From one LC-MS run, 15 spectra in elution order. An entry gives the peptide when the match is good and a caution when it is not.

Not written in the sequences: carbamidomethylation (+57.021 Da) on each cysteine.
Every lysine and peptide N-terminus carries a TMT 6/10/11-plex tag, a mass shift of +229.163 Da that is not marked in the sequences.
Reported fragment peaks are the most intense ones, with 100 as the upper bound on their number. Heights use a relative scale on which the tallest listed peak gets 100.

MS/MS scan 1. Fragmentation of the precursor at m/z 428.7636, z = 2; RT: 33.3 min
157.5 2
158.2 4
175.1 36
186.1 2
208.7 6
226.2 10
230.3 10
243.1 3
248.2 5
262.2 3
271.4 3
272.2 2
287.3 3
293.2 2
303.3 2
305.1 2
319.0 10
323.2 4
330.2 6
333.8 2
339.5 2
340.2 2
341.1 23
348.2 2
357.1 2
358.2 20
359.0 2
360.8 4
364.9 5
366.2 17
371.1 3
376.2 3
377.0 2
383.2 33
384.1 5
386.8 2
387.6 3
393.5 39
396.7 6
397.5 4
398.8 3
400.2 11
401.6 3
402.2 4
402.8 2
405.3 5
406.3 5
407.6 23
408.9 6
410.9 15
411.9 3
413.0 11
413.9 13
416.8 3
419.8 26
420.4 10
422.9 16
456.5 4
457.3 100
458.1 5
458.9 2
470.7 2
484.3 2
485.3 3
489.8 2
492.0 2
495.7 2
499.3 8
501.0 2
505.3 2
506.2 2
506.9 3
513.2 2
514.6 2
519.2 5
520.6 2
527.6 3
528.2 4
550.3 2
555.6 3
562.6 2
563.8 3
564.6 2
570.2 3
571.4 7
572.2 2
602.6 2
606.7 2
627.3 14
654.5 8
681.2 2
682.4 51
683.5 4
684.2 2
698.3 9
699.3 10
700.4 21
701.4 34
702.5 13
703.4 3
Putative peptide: GAVAGPR (weak)
Observed mass: 855.513 Da
Fragment assignments: y1 = 175.1; a2 = 330.2; b2-H2O = 340.2; b2 = 358.2; b2 M+1 = 359.0; y4-NH3 = 383.2; y4-NH3 M+1 = 384.1; y4 = 400.2; parent-H2O^2 = 419.8; b3 = 457.3; b3 M+1 = 458.1; y5 = 499.3; b4 = 528.2; a6 = 654.5; b6 = 682.4; b6 M+1 = 683.5

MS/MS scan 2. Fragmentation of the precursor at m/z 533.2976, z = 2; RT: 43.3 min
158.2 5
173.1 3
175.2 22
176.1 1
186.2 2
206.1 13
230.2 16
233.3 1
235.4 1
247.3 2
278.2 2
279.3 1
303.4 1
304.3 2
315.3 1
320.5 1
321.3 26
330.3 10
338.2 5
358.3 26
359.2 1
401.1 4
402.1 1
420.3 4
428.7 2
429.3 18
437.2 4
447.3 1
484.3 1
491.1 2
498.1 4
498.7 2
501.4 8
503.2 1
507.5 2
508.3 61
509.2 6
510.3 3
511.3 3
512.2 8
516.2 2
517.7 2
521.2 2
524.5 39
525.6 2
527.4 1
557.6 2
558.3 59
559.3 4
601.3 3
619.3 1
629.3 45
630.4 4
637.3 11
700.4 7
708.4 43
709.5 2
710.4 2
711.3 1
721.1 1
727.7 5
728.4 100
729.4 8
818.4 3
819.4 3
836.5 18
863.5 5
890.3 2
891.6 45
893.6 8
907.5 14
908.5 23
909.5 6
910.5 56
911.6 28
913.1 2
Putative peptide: EQAAVYR (moderate)
Observed mass: 1064.581 Da
Fragment assignments: y1-NH3 = 158.2; y1 = 175.2; y2-NH3 = 321.3; y2 = 338.2; y3-NH3 = 420.3; y3 = 437.2; y4 = 508.3; y4 M+1 = 509.2; parent-H2O^2 = 524.5; b3 = 558.3; b3 M+1 = 559.3; b4 = 629.3; b4 M+1 = 630.4; a5 = 700.4; b5-H2O = 710.4; b5-H2O M+1 = 711.3; b5 = 728.4; b5 M+1 = 729.4; a6 = 863.5; b6 = 891.6

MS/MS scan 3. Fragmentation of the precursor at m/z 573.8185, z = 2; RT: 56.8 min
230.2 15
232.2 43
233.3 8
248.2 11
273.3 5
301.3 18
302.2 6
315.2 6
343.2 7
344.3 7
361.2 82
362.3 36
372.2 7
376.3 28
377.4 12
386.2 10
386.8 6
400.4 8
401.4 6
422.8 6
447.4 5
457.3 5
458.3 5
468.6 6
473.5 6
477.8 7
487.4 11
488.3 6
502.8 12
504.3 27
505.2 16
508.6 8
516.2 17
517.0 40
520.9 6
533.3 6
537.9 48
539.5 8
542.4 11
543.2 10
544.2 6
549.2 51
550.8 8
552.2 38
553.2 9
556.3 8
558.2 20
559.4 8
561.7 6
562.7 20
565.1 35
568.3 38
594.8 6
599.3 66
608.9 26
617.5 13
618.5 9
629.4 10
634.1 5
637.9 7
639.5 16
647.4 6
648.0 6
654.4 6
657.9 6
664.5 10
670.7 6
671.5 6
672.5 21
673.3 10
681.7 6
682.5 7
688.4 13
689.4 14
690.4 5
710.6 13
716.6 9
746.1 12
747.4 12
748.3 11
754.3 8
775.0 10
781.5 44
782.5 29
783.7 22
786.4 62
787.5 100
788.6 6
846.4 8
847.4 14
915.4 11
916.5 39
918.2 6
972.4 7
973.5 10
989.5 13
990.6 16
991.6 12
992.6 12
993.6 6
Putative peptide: AVGTLDEGR (strong)
Explained intensity: 19%
Protein match: Uncharacterized protein (PAPYR_7645, A0ABQ8UCI9)
Taxon: Paratrimastix pyriformis
Observed mass: 1145.622 Da
Fragment assignments: y2 = 232.2; a1 = 273.3; b1 = 301.3; y3-H2O = 343.2; y3 = 361.2; a2 = 372.2; b2 = 400.4; b3 = 457.3; parent-H2O^2 = 565.1; y7 = 747.4; b6 = 786.4; y8 = 846.4; b7 = 915.4; b8 = 972.4

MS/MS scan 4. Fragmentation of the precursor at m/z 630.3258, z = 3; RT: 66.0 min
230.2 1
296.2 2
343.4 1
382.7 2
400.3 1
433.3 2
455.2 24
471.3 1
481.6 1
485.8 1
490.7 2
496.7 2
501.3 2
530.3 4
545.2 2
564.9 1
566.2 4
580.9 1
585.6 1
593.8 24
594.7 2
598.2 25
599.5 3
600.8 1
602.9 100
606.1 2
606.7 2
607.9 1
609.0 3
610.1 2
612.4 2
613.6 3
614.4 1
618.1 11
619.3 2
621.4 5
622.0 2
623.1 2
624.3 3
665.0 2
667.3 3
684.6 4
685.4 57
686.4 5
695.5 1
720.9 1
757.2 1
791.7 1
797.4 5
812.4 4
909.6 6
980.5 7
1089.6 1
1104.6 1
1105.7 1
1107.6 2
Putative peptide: AAEPSPPTPPEGEQPR (strong)
Explained intensity: 74%
Protein match: S-adenosylmethionine-dependent methyltransferase (PAPYR_994, A0ABQ8UTB0)
Taxon: Paratrimastix pyriformis
Observed mass: 1887.956 Da
Fragment assignments: y8^2 = 455.2; b8^2 = 490.7; b3 = 501.3; b9-H2O^2 = 530.3; y11-H2O^2 = 593.8; b4 = 598.2; y11^2 = 602.9; b5-H2O = 667.3; b5 = 685.4; b5 M+1 = 686.4; y7 = 812.4; y8 = 909.6; b8 = 980.5; y10 = 1107.6

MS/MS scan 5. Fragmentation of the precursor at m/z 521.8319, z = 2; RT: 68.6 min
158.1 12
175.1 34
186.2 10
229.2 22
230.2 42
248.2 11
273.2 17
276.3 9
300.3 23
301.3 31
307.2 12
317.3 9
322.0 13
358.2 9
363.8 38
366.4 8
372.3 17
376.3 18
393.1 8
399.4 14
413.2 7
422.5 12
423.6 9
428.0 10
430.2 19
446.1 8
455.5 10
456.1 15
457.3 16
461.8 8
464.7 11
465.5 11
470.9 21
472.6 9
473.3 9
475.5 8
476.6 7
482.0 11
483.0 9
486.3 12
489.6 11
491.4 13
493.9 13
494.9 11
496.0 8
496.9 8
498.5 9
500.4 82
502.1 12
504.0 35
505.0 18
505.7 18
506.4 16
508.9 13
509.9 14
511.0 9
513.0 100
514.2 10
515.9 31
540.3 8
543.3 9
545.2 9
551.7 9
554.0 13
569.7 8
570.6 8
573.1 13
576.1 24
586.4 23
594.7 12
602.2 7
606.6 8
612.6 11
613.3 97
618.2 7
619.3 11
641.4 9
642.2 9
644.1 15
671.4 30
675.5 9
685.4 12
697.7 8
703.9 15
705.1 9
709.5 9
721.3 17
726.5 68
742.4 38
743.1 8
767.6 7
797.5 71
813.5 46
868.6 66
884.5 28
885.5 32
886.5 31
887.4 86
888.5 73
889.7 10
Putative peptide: AAQILAAR (very strong)
Explained intensity: 36%
Protein match: DExH-box ATP-dependent RNA helicase DExH14 (PAPYR_865, A0ABQ8UVX9)
Taxon: Paratrimastix pyriformis
Observed mass: 1041.649 Da
Fragment assignments: y1-NH3 = 158.1; y1 = 175.1; a1 = 273.2; b1 = 301.3; y3 = 317.3; b2 = 372.3; y4-NH3 = 413.2; y4 = 430.2; b3 = 500.4; parent-H2O^2 = 513.0; y5 = 543.3; b4 = 613.3; y6 = 671.4; b5-NH3 = 709.5; b5 = 726.5; y7 = 742.4; b6 = 797.5; b7 = 868.6

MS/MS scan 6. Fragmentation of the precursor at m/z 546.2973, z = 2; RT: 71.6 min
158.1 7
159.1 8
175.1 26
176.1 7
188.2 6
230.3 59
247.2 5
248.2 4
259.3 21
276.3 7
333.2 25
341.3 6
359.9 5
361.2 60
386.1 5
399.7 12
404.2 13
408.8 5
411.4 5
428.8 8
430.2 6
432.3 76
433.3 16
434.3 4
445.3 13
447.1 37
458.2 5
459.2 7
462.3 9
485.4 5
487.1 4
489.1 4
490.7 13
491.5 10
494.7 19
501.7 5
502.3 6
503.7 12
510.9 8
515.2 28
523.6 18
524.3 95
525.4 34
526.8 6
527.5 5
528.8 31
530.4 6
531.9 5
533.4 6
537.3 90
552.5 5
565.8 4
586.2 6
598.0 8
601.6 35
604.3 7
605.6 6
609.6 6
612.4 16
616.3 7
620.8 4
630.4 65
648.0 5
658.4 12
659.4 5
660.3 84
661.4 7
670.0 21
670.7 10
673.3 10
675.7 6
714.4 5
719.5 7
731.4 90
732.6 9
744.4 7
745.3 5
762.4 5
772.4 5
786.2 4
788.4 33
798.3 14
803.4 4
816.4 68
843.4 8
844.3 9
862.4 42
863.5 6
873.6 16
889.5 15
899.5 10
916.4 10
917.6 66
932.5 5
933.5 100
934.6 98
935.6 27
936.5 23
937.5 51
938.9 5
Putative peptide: MAPTWTR (strong)
Explained intensity: 40%
Protein match: Phosphatase PAP2 family protein (PAPYR_1976, A0ABQ8UQH2)
Taxon: Paratrimastix pyriformis
Observed mass: 1090.580 Da
Fragment assignments: y1-NH3 = 158.1; Imm-W = 159.1; y1 = 175.1; y2 = 276.3; a1 = 333.2; b1 = 361.2; a2 = 404.2; b2 = 432.3; b2 M+1 = 433.3; y3-NH3 = 445.3; y3 = 462.3; parent-H2O^2 = 537.3; b4-H2O = 612.4; b4 = 630.4; y5 = 660.3; y5 M+1 = 661.4; y6-NH3 = 714.4; y6 = 731.4; y6 M+1 = 732.6; b5 = 816.4; a6 = 889.5; b6-H2O = 899.5; b6 = 917.6

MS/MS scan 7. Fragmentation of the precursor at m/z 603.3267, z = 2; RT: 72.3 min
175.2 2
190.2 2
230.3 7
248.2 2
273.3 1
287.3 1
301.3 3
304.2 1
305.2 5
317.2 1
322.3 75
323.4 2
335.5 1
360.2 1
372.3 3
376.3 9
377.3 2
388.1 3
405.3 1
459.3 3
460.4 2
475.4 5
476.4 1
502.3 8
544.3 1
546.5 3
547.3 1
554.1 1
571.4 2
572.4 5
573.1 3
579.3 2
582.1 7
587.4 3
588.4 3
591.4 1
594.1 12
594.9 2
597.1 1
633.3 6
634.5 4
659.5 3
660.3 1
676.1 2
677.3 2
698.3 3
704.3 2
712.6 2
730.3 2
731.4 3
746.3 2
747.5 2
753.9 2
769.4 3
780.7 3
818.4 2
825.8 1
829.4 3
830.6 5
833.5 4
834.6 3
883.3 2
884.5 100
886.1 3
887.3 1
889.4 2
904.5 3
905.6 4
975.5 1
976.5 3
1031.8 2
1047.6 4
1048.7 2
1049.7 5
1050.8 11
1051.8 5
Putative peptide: SANPVADFR (strong)
Explained intensity: 53%
Protein match: X-ray repair cross-complementing protein 5 (PAPYR_6894, A0ABQ8UHH6)
Taxon: Paratrimastix pyriformis
Observed mass: 1204.639 Da
Fragment assignments: y1 = 175.2; y2-NH3 = 305.2; y2 = 322.3; b2 = 388.1; b3 = 502.3; parent-H2O^2 = 594.1; b5 = 698.3; b6 = 769.4; b7 = 884.5

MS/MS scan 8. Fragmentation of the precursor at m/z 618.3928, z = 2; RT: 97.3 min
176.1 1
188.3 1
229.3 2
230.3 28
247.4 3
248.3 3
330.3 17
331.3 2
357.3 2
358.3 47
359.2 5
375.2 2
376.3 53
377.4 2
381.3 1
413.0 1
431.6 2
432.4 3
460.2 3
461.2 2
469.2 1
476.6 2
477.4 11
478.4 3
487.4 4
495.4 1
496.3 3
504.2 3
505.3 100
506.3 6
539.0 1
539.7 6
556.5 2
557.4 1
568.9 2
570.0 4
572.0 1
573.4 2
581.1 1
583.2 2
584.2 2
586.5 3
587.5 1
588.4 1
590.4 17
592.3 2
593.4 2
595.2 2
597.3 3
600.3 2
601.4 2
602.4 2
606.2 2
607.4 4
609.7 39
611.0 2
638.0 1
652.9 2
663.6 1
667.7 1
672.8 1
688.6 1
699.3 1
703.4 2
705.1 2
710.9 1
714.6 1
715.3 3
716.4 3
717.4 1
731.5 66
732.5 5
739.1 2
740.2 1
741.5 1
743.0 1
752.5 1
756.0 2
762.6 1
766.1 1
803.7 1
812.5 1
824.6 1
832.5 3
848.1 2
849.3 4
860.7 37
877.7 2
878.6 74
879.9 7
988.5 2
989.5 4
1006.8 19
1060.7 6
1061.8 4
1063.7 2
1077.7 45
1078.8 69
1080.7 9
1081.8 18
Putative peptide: no reliable match
Observed mass: 1234.771 Da

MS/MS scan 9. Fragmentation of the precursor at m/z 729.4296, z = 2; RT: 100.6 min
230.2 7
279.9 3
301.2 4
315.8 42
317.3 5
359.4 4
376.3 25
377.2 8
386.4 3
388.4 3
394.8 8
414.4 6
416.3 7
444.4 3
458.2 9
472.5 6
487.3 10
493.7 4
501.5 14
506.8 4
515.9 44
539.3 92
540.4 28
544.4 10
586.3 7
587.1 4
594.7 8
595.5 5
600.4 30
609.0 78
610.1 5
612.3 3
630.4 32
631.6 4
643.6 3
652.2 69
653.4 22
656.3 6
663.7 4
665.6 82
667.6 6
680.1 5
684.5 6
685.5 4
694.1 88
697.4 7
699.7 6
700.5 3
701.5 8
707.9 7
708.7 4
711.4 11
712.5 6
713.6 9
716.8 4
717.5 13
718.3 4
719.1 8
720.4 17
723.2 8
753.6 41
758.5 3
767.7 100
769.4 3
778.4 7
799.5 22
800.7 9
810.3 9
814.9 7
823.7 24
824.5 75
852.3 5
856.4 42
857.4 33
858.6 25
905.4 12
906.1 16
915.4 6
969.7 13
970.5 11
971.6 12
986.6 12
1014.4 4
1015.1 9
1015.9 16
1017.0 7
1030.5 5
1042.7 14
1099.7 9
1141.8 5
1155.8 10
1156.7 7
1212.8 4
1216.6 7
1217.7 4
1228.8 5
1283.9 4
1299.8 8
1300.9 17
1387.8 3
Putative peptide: ADSPITATLLAR (weak)
Observed mass: 1456.845 Da
Fragment assignments: b1 = 301.2; y3 = 359.4; b2 = 416.3; y4 = 472.5; b4 = 600.4; b5 = 713.6; parent-H2O^2 = 720.4; b8 = 986.6; y10 = 1042.7; b9 = 1099.7; b10 = 1212.8; b11 = 1283.9

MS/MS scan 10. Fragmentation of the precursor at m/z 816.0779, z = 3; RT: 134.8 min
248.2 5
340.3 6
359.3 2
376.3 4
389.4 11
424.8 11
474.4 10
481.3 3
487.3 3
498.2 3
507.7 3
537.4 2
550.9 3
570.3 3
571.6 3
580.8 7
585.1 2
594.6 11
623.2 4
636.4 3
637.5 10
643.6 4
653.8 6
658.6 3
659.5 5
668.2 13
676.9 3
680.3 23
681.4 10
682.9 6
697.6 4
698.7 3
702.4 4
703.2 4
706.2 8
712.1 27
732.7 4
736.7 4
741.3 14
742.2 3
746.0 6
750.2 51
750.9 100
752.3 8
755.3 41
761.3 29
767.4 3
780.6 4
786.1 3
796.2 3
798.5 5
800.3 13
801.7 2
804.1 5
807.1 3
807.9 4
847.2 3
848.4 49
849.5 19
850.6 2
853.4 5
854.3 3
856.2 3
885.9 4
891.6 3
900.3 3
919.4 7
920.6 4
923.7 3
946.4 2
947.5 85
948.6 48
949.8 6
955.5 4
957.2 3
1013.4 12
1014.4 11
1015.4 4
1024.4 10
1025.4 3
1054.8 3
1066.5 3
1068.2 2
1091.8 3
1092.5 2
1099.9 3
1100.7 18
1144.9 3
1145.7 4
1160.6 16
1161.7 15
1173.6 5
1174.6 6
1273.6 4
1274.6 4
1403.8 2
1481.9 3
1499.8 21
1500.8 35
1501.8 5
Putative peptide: unassigned
Observed mass: 2445.212 Da

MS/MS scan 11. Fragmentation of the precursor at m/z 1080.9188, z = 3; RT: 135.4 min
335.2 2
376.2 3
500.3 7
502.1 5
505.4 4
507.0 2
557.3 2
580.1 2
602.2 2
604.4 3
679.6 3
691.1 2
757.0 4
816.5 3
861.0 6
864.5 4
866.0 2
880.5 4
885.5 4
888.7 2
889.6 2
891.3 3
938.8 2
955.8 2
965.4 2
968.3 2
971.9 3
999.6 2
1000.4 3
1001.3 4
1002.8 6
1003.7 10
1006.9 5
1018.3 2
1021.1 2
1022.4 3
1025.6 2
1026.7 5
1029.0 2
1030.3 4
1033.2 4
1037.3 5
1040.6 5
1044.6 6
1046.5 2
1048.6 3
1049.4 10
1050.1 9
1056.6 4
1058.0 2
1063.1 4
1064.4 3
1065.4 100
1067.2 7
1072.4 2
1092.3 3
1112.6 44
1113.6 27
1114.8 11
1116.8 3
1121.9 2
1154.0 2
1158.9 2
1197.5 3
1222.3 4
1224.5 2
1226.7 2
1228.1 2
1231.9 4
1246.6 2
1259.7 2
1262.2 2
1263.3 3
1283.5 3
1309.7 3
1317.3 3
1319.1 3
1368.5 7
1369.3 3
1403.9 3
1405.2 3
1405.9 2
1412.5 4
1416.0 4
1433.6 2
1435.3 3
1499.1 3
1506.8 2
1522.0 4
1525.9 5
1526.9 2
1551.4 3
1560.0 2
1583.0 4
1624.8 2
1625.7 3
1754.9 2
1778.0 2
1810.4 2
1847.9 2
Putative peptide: no peptide assigned
Observed mass: 3239.735 Da

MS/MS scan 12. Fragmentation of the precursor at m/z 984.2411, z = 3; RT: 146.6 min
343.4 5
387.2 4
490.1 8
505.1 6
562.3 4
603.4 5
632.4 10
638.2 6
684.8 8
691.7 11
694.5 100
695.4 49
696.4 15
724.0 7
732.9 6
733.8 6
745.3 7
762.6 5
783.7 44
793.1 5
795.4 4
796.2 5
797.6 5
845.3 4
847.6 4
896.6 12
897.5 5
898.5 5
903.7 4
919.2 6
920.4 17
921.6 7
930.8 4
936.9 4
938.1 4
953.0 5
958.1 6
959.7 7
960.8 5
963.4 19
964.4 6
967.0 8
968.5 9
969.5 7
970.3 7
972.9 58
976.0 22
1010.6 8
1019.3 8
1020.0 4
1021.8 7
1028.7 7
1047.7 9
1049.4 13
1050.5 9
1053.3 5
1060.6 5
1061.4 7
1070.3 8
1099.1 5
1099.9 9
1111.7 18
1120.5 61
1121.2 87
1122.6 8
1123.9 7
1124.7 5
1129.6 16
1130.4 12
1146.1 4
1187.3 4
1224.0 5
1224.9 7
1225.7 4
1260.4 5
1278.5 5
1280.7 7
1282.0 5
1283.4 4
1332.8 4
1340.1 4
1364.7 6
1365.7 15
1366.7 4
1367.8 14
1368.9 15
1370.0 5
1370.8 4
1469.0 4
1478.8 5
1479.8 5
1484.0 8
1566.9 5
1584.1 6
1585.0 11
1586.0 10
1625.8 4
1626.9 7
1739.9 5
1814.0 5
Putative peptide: QQLPTVLLSATTTPATTTTTPPLIVR (moderate)
Observed mass: 2949.701 Da
Fragment assignments: y3 = 387.2; y13^2 = 684.8; b11^2 = 691.7; y6 = 694.5; y6 M+1 = 695.4; b13-H2O^2 = 783.7; b5 = 797.6; y8 or b6 = 896.6; b17-H2O^2 = 968.5; b18-H2O^2 or y20-H2O^2 = 1019.3; b20-H2O^2 = 1120.5; b8 = 1122.6; b20^2 = 1129.6; y13 = 1367.8; y14 = 1469.0; b13-NH3 = 1566.9

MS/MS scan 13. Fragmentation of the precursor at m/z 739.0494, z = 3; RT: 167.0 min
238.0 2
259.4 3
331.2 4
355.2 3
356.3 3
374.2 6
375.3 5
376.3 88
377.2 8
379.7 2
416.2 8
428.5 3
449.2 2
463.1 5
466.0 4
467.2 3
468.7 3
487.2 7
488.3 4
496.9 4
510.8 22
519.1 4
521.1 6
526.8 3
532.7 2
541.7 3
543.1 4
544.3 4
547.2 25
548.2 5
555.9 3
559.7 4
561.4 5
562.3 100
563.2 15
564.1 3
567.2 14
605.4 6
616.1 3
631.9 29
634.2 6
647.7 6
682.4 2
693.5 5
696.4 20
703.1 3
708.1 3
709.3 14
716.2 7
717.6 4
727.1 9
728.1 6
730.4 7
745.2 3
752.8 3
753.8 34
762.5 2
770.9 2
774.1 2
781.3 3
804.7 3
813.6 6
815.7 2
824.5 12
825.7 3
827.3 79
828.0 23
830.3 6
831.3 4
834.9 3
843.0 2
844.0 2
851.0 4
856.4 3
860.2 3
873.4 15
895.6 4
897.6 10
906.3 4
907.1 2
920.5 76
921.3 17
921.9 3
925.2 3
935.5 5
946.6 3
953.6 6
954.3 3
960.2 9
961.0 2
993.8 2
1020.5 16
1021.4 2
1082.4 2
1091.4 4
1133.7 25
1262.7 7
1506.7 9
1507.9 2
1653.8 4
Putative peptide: unknown
Observed mass: 2214.126 Da

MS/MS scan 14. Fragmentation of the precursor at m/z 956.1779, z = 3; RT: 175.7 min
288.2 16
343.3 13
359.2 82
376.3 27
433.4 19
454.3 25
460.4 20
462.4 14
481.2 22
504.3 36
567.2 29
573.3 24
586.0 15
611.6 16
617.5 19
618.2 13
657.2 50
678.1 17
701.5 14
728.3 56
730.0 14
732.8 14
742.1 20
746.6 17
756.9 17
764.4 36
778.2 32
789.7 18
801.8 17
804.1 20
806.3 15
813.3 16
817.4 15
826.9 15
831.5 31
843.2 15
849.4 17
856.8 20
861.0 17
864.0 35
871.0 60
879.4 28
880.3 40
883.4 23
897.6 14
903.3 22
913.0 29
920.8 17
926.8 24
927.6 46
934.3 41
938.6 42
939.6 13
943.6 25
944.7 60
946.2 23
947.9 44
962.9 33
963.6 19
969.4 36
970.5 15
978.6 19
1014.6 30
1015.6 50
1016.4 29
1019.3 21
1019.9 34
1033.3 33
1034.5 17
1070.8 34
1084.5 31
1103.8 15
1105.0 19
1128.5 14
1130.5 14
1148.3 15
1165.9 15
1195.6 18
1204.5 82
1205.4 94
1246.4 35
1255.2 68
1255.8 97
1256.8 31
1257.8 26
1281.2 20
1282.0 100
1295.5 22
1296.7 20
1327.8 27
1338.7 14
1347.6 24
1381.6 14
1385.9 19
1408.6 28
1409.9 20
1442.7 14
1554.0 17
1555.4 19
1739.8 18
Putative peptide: LAQDAPGSPTADEAWLAIEQLTALR (strong)
Explained intensity: 22%
Protein match: Non-specific serine/threonine protein kinase (PAPYR_279, A0ABQ8UVA3)
Taxon: Paratrimastix pyriformis
Observed mass: 2865.512 Da
Fragment assignments: y2 = 288.2; b1 = 343.3; y3 = 359.2; y4 = 460.4; y5 = 573.3; b4 = 657.2; y6 = 701.5; b5 = 728.3; b13-H2O^2 = 732.8; b13^2 = 742.1; y7-NH3 = 813.3; b16^2 = 926.8; y8 = 943.6; b17^2 = 962.9; b8 = 969.4; b8 M+1 = 970.5; y9 = 1014.6; b18^2 = 1019.3; b21^2 = 1204.5; b23-H2O^2 = 1281.2; b15 = 1739.8

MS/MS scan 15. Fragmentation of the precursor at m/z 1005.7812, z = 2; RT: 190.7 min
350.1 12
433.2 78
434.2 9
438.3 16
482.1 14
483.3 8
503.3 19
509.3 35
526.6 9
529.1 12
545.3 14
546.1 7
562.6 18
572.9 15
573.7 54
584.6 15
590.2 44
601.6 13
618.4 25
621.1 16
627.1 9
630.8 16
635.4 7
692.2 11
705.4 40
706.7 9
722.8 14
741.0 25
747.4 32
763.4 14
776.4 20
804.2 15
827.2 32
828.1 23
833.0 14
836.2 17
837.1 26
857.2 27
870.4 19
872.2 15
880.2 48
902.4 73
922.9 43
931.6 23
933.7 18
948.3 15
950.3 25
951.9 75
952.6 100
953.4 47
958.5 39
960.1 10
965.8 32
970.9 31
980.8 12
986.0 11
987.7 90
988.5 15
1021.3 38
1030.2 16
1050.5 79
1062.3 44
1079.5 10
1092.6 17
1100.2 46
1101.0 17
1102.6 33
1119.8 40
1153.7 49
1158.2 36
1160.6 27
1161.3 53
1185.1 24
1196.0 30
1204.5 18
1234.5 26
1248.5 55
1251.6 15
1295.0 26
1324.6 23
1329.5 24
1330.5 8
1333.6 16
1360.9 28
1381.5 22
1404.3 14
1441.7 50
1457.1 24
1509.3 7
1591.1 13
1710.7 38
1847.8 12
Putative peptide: no confident match
Observed mass: 2009.548 Da

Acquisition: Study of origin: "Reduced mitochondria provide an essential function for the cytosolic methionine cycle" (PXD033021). Source organism: Paratrimastix pyriformis. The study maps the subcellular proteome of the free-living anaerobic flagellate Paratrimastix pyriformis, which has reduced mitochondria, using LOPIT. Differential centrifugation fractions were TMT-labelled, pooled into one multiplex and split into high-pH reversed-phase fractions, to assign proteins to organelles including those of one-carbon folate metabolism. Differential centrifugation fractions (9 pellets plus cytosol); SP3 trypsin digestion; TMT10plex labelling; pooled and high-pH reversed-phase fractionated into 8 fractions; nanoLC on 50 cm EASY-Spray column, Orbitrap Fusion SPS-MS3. Sample details: material: cells; tmt channels: differential centrifugation subcellular fractions (LOPIT). Protein cleavage by trypsin. The mass spectrometer used was Orbitrap Fusion, with CID as the fragmentation method. Low-resolution MS/MS; allow 0.5 m/z on fragment masses.